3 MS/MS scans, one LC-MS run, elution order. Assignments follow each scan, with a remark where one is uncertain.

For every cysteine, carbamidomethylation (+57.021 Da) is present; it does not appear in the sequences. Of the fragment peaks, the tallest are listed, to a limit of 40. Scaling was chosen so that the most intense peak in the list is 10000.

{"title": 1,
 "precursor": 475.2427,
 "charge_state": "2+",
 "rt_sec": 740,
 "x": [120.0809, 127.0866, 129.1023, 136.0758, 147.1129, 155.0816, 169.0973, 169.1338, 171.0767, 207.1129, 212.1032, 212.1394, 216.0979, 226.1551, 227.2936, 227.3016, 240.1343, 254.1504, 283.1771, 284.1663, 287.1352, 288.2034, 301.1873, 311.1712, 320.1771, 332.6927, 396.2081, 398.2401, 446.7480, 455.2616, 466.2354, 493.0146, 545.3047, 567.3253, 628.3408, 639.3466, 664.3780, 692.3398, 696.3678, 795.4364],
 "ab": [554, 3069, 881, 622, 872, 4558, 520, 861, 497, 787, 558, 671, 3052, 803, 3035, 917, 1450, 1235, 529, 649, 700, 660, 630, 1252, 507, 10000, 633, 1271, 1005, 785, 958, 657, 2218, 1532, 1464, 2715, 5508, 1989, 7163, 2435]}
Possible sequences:
1) GTVM(+15.99)GAEIR [85%]
Mass error: +1.0 ppm | Measured neutral mass: 948.471 Da | Peptide ends: one end was not made by the enzyme | Stretches of unproven order: G1-T2, G5-E7, I8-R9
Marked peaks: y2 = 288.2034, y5 = 545.3047, y6 = 692.3398, y7²⁺ = 396.2081, y6-CH4SO = 628.3408, b3-H2O = 240.1343, parent-H2O²⁺ = 466.2354

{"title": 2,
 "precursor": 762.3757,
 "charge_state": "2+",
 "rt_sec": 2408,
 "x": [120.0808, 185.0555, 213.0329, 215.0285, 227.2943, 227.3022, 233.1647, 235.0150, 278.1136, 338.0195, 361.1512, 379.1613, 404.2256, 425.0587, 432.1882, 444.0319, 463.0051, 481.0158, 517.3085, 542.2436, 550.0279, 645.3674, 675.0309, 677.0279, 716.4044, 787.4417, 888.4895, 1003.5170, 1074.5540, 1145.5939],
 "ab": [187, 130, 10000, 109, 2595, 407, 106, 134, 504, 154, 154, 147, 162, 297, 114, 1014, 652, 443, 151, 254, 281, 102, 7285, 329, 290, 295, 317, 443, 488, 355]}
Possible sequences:
1) SW(+3.99)TAADTAAQITQR [40%]
Measured neutral mass: 1522.737 Da
Marked peaks: y3 = 404.2256, y4 = 517.3085, y5 = 645.3674, y6 = 716.4044, y7 = 787.4417, y8 = 888.4895, y9 = 1003.5170, y10 = 1074.5540, y11 = 1145.5939, b2 = 278.1136, b3 = 379.1613, b3-H2O = 361.1512, b4-H2O = 432.1882

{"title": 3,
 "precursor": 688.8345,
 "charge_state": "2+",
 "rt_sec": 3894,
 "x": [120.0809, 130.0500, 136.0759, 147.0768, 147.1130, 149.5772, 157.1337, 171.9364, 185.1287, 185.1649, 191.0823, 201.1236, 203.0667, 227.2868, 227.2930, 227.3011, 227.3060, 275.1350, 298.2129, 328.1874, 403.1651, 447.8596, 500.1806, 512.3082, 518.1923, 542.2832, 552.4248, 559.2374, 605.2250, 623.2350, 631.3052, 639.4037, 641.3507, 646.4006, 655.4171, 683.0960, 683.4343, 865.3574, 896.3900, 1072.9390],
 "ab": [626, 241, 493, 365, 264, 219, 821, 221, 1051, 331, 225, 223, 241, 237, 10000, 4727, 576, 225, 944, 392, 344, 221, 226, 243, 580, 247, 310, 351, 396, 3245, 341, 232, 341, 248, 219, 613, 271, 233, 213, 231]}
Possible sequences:
1) AILVDLEP(+15.99)GTMDS [50%]
2) AILVDLEPGTM(+15.99)DS [25%]
Same sequence; the site is what is uncertain.
Measured neutral mass: 1375.654 Da
Marked peaks (first sequence): y6 = 623.2350, y8 = 865.3574, b2 = 185.1287, b3 = 298.2129, b5 = 512.3082, y2-H2O = 203.0667, y6-H2O = 605.2250, a2 = 157.1337, LVD internal = 328.1874, P(+15.99)GTM internal = 403.1651, P(+15.99)GTMD internal = 518.1923

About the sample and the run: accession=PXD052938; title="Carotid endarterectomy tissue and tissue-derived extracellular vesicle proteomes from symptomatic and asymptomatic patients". The sample is from Homo sapiens. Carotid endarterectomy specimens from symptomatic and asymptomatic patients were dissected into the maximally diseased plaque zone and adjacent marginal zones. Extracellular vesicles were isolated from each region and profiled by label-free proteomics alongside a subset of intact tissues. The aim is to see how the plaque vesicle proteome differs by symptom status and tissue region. The peptides result from digestion with trypsin. Fragmentation was carried out by HCD, with Orbitrap Exploris 480 as the instrument.